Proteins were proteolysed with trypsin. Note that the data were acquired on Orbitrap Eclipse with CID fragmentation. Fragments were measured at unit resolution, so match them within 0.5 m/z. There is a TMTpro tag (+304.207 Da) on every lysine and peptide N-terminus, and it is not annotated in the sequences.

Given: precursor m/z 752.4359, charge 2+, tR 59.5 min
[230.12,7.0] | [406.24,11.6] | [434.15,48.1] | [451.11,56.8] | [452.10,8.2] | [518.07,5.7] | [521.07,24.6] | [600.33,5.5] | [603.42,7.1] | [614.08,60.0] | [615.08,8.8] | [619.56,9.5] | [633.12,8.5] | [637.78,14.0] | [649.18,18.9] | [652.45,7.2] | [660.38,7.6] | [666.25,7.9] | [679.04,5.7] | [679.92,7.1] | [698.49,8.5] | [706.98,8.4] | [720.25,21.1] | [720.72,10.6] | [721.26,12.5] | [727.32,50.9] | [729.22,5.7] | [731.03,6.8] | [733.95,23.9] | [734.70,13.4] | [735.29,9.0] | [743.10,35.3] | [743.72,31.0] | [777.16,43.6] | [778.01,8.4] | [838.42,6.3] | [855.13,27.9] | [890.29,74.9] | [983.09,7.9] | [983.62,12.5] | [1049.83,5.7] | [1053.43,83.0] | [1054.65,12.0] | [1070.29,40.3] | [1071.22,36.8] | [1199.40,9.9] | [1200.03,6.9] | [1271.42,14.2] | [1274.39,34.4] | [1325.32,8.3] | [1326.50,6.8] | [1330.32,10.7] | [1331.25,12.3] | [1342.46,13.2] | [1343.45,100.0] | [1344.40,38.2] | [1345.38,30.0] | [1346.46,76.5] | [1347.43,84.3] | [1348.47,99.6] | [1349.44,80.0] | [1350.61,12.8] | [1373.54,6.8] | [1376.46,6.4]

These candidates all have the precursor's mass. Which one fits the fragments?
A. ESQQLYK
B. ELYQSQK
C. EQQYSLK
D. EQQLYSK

Select A (ESQQLYK). A count of matched b and y ions gives 12 for A, 6 for B, 4 for C and 4 for D.

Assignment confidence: very high
Fragment assignments:
m/z 1053.43: b6
m/z 890.29: b5
m/z 614.08: y2
m/z 451.11: y1
m/z 727.32: y3
m/z 434.15: b1
m/z 777.16: b4
m/z 1070.29: y6
m/z 743.10: p-H2O²⁺
m/z 855.13: y4
m/z 521.07: b2
m/z 649.18: b3
m/z 983.62: y5
m/z 406.24: a1
m/z 615.08: y2 isotope
m/z 778.01: b4 isotope
m/z 452.10: y1 isotope
m/z 838.42: y4-NH3